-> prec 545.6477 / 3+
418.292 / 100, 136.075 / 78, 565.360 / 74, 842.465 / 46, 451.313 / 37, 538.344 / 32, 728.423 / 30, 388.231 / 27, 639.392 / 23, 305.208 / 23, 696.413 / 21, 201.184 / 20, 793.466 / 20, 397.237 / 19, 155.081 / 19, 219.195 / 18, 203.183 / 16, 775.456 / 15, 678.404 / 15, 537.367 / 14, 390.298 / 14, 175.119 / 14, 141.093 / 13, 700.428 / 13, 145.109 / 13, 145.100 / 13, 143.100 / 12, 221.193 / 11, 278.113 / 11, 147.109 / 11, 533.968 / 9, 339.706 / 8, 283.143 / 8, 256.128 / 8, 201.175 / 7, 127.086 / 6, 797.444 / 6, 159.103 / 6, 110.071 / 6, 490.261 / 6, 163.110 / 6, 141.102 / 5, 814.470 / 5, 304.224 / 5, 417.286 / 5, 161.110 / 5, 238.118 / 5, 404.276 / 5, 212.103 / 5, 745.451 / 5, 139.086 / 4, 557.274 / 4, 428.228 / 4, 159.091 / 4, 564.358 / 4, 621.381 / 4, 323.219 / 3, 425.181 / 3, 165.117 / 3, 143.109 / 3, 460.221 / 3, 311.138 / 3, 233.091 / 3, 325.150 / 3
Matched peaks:
| m/z | ion |
|---|---|
| 451.313 | y1 |
| 538.344 | y2 |
| 639.392 | y3 |
| 696.413 | y4 |
| 793.466 | y5 |
| 397.237 | y5++ |
| 418.292 | b1 |
| 565.360 | b2 |
| 728.423 | b3 |
| 842.465 | b4 |
| 621.381 | y3-H2O |
| 678.404 | y4-H2O |
| 339.706 | y4-H2O++ |
| 775.456 | y5-H2O |
| 388.231 | y5-H2O++ |
| 390.298 | a1 |
| 537.367 | a2 |
| 700.428 | a3 |
| 814.470 | a4 |
| 127.086 | int PG-CO |
| 155.081 | int PG |
| 212.103 | int NP |
| 238.118 | int PGT-H2O |
| 256.128 | int PGT |
| 278.113 | int YN |
| 283.143 | int FY-CO |
| 311.138 | int FY |
| 425.181 | int FYN |
| 136.075 | imm. Y |
| 305.208 | intact tag |
Peptide: (itraq8)-IFYNPGTSK(itraq8)
Conf.: very strong, 99%
Modified residues: an iTRAQ 8-plex tag on the N-terminus and an iTRAQ 8-plex tag on K9
Formula: C62[13C]14H119N17[15N]2O20
Monoisotopic mass: 1633.9289 Da
Intensity explained: 73%
Backbone bonds with an ion: 8 of 8
Order not fixed by the main ion series: none

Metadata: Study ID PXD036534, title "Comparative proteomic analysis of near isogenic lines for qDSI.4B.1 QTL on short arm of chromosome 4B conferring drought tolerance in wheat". Origin (species): Triticum aestivum. Experimental condition: strain: near-isogenic line pair qDSI.4B.1-8; material: flag leaf; time: 7 days after anthesis; fraction: 8. Proteolytic enzyme: trypsin. The peptides were measured on Q Exactive HF.